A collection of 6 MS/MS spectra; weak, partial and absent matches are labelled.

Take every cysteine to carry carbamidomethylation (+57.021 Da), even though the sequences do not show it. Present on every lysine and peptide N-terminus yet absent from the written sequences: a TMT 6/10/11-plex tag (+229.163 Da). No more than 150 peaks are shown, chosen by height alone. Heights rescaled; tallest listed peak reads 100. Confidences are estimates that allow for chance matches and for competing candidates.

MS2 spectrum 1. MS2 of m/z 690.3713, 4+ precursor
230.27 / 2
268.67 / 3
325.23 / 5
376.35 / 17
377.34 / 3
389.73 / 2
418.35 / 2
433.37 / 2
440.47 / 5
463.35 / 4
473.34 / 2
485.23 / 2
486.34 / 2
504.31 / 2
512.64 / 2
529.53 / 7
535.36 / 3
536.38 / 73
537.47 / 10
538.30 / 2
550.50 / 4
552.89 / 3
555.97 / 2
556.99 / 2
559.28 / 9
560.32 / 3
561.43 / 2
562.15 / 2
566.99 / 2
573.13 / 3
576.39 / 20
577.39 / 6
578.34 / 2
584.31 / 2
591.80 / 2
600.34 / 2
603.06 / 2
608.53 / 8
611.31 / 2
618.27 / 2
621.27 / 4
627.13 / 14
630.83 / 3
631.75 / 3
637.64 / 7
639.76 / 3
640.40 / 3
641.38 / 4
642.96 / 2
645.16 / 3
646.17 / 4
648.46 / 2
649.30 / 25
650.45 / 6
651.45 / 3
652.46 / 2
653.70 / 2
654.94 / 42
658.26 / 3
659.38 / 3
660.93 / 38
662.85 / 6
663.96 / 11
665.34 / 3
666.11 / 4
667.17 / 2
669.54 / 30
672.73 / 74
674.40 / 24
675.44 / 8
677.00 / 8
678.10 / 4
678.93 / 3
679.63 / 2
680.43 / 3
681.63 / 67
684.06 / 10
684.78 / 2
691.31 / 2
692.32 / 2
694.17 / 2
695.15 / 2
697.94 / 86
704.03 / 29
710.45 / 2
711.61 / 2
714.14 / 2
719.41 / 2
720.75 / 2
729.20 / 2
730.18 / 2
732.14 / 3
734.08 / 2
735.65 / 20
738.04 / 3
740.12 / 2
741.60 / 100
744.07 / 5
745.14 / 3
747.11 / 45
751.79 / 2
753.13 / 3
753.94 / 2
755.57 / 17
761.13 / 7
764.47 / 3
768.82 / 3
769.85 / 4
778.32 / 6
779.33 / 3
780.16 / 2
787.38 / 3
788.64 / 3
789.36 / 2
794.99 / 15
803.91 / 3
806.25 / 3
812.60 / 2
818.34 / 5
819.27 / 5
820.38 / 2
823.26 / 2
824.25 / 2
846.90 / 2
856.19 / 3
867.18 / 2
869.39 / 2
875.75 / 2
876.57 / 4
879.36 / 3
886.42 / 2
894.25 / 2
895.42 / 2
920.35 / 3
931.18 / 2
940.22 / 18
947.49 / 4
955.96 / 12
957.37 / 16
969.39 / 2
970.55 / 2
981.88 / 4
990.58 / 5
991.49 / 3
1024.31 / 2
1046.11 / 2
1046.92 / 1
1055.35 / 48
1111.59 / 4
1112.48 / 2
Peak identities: no assignments
Suggested sequence: no peptide assigned
Observed mass: 2757.456 Da

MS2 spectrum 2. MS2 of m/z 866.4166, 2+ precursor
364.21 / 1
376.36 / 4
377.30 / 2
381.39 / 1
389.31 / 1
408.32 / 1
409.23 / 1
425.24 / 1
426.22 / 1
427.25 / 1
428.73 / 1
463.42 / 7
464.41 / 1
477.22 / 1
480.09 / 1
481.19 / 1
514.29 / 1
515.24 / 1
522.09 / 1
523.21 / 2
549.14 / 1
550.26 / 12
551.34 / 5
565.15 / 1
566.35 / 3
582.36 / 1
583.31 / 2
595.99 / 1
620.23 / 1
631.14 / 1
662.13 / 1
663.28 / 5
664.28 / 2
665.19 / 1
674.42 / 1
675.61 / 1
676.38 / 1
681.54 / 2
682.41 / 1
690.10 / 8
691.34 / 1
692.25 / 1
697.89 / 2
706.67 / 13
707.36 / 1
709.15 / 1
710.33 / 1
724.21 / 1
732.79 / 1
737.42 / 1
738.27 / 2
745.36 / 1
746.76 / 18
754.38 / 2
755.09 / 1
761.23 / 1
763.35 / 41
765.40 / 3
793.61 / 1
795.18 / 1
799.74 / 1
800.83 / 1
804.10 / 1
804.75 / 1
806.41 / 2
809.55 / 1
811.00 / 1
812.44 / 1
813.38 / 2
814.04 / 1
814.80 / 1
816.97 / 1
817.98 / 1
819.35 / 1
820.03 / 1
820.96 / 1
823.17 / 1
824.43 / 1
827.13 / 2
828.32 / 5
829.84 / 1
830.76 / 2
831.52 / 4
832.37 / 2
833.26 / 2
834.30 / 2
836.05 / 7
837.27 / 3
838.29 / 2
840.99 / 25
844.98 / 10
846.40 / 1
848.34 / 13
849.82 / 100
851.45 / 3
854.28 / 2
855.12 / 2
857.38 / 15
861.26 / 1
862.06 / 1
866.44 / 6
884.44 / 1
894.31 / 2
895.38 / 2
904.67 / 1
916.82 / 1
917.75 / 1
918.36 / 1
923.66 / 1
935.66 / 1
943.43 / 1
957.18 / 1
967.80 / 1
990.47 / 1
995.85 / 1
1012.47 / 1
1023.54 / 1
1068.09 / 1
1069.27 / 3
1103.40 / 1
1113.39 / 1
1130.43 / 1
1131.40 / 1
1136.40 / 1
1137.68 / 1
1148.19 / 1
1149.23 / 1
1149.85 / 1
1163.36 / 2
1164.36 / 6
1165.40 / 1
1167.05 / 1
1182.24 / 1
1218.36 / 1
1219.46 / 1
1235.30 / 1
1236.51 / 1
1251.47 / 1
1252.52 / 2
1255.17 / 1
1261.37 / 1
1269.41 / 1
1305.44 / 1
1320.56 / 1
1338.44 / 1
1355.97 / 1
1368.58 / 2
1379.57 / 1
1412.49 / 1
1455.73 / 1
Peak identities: no assignments
Suggested sequence: no confident match
Observed mass: 1730.819 Da

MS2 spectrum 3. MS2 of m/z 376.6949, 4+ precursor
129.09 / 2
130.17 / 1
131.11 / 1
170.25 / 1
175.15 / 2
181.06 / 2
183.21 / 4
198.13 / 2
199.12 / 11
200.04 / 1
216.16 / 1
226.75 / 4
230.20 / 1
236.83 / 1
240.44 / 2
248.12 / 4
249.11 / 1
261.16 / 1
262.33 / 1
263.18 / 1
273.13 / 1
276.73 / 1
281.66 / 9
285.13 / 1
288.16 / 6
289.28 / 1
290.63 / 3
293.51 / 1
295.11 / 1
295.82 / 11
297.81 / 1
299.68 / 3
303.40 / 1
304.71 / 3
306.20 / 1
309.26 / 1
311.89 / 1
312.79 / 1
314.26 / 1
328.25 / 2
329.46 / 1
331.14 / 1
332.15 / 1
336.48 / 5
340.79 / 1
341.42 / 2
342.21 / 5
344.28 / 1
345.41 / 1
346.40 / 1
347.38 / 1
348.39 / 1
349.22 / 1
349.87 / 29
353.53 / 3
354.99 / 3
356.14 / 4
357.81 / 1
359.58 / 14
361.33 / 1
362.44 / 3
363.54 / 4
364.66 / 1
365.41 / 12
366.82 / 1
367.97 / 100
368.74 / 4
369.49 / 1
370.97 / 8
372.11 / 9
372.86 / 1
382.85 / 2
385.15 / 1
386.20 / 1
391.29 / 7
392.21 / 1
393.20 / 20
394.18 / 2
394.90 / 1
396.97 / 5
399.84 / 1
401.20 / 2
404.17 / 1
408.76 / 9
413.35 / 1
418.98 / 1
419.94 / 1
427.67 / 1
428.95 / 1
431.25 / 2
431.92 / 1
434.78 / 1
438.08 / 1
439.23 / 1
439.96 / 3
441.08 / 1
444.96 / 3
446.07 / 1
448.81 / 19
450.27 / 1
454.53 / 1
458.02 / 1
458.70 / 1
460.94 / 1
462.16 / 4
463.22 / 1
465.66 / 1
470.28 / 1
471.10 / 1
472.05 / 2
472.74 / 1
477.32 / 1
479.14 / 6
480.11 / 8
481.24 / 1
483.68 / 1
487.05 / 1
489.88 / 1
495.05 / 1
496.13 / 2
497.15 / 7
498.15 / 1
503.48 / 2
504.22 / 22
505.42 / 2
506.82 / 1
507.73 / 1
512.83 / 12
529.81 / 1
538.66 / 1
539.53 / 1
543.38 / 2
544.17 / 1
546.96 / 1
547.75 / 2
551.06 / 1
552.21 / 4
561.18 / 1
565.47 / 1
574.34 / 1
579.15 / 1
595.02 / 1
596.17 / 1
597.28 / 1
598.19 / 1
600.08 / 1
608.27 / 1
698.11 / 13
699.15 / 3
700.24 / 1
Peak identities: no assignments
Suggested sequence: no confident match
Observed mass: 1502.750 Da

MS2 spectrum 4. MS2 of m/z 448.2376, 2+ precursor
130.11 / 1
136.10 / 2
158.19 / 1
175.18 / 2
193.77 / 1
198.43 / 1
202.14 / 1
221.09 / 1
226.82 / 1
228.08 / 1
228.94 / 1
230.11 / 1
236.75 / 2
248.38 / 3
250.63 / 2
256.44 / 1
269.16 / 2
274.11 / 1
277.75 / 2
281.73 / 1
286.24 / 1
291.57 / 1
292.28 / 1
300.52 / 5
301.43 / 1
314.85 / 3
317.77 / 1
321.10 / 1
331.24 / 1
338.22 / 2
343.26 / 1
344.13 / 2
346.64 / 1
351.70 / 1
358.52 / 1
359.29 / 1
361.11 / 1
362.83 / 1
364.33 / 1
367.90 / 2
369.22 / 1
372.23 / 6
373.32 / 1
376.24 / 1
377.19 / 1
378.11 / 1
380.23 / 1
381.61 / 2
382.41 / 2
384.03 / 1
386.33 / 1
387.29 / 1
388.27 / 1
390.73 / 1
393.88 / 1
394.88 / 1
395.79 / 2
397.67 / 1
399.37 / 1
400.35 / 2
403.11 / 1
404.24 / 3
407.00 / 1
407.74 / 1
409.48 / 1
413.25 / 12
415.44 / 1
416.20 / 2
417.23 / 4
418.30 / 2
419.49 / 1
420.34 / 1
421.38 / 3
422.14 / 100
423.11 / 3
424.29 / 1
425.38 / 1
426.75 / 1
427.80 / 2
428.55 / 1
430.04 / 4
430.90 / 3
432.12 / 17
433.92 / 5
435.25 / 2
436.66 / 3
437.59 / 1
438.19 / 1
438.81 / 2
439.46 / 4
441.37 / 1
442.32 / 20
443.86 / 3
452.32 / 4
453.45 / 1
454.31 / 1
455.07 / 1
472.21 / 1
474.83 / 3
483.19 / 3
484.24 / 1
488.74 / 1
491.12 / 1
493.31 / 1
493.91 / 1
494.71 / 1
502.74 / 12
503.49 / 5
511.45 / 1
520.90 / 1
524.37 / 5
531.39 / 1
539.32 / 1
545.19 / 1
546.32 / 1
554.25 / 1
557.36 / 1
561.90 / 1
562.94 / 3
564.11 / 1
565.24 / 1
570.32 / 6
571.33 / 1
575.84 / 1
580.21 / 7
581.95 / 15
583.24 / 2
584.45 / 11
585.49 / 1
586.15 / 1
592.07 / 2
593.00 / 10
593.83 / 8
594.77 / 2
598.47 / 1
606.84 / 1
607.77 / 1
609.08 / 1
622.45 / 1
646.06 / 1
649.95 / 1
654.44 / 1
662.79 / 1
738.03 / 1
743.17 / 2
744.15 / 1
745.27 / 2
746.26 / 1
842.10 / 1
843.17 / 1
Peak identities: no assignments
Suggested sequence: no peptide assigned
Observed mass: 894.461 Da

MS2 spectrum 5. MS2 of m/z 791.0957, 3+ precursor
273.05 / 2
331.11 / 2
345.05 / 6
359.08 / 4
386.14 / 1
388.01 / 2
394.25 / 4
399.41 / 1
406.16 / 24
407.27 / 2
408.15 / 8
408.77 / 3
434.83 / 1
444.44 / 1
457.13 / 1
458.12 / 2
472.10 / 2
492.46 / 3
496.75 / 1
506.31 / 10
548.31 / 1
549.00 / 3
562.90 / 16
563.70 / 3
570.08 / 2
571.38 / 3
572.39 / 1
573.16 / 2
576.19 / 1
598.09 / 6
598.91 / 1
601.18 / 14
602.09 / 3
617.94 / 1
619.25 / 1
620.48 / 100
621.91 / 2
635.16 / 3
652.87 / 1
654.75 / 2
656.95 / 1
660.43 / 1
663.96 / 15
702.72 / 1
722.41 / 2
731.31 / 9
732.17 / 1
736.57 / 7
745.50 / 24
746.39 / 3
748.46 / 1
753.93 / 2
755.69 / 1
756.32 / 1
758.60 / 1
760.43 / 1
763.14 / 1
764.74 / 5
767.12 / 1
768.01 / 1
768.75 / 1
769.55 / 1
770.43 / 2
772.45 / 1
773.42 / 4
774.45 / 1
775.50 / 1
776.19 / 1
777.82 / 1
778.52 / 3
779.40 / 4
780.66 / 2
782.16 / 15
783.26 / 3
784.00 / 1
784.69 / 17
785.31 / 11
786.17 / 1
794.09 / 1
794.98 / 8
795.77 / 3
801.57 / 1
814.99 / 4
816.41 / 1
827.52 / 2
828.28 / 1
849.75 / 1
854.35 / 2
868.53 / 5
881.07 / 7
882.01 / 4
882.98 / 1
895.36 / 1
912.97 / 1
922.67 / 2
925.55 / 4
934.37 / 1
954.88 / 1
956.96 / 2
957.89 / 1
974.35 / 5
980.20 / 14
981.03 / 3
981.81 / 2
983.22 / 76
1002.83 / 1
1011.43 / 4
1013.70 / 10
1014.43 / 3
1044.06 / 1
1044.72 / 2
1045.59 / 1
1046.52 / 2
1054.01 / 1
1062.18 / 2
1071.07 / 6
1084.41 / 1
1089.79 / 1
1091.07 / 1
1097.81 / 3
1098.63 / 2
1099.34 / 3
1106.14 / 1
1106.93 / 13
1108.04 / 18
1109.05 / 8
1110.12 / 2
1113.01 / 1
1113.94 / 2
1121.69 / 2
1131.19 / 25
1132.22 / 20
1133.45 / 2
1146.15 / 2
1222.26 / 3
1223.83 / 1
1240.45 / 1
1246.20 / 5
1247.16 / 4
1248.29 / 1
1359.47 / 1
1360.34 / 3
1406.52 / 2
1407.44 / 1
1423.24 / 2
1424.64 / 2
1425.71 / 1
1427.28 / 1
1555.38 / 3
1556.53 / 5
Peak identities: no assignments
Suggested sequence: no peptide assigned
Observed mass: 2370.265 Da

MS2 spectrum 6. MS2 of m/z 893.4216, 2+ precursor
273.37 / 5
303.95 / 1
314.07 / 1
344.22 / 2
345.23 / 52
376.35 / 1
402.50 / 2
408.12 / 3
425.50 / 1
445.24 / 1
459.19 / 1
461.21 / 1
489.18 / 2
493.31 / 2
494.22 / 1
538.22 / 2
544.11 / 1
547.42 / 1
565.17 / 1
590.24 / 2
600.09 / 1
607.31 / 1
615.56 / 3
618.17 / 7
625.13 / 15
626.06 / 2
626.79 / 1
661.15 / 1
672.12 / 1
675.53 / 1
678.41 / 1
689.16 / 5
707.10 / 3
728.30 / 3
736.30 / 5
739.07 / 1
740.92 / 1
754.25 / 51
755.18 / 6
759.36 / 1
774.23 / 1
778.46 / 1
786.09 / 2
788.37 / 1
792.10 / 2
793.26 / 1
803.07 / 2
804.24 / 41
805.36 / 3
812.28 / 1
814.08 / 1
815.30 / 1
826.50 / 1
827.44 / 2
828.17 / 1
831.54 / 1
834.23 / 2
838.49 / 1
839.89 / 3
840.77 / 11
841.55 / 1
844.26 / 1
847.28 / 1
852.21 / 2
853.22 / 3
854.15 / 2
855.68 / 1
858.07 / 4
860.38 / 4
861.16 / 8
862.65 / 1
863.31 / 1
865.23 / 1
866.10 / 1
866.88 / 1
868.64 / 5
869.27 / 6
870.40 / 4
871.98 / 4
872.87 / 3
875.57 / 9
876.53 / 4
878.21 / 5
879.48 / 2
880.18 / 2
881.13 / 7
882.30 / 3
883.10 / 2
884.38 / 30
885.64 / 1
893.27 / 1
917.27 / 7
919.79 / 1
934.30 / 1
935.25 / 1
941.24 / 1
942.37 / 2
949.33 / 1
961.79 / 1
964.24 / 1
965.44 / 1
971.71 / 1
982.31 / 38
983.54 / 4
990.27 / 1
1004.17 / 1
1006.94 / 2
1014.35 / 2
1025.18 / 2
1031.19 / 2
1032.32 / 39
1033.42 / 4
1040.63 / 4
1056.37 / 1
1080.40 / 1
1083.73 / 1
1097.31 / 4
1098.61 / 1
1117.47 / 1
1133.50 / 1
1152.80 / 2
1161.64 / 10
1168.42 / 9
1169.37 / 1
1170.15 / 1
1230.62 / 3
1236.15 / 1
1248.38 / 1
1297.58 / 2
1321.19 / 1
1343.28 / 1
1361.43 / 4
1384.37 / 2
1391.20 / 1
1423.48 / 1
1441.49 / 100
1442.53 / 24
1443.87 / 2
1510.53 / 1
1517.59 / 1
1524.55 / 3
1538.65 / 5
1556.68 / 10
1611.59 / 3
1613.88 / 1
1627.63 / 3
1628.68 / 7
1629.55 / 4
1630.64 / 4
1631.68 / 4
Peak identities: no assignments
Suggested sequence: unassigned
Observed mass: 1784.829 Da

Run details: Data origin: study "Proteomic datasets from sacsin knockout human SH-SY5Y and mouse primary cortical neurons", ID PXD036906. Material from Mus musculus was analysed. Digest: trypsin. The method of fragmentation was CID. The fragment scans are low resolution (about ±0.5 m/z).